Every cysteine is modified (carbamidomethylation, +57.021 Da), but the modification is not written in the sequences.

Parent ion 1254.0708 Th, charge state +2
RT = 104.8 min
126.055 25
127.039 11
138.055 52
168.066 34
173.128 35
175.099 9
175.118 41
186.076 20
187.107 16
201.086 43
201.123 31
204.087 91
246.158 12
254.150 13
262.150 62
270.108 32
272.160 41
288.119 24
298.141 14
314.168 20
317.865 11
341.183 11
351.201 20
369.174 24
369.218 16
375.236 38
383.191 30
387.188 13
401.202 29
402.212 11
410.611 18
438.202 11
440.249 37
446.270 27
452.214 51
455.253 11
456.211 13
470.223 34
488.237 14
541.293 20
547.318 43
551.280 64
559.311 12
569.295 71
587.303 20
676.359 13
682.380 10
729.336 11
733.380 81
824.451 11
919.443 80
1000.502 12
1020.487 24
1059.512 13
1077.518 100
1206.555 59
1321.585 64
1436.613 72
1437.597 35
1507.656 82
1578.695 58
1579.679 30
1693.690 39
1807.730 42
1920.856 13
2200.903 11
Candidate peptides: none found
Precursor neutral mass: 2506.127 Da

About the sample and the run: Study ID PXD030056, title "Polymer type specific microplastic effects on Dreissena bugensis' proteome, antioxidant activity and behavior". The material is from Dreissena rostriformis bugensis. Sample conditions: material: digestive gland. The protein sample was treated with trypsin for digestion. Instrument for these spectra: Q Exactive HF-X.